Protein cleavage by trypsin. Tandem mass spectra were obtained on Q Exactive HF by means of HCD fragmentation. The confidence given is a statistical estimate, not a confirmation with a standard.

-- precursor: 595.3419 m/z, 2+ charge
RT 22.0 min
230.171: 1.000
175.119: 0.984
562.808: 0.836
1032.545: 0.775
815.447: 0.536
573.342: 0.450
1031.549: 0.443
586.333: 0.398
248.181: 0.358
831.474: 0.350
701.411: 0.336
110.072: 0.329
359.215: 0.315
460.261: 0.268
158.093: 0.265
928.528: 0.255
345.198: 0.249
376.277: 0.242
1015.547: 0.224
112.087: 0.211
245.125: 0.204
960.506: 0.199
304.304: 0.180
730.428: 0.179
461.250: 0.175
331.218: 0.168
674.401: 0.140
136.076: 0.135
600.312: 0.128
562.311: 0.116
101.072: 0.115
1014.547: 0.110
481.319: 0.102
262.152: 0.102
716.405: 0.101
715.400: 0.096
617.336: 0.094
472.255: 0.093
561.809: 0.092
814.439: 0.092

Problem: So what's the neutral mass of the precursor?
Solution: Applying (m/z − 1.00728) × 2 yields 1188.669 Da.

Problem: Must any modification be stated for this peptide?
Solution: The answer is yes: a TMT 6/10/11-plex tag on the N-terminus.

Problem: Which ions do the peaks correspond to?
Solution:
| m/z | ion |
|---|---|
| 175.12 | y1 +R |
| 262.15 | y2 +S |
| 617.34 | y5 +QNL |
| 730.43 | y6 +I |
| 831.47 | y7 +T |
| 359.22 | b1 +[+229.1629]-E |
| 460.26 | b2 +T |
| 573.34 | b3 +I |
| 701.41 | b4 +Q |
| 815.45 | b5 +N |
| 928.53 | b6 +L |
| 1015.55 | b7 +S |
| 158.09 | y1-17 |
| 245.13 | y2-17 |
| 472.26 | y4-17 |
| 600.31 | y5-17 |
| 814.44 | y7-17 |
| 331.22 | a1 |
| 586.33 | parent-18^2 |
| 101.07 | immonium Q |
| 112.09 | immonium R-17 |
| 230.17 | tag ion |

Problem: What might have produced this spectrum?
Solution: [+229.1629]-ETIQNLSR (0.99)

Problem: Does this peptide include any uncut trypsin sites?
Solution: No site was missed.

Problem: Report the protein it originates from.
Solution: Thyroid hormone receptor interactor 11 (Trip11, A0A8I5ZKA2), residues 1117 to 1124; number of other genes with the same peptide: 1.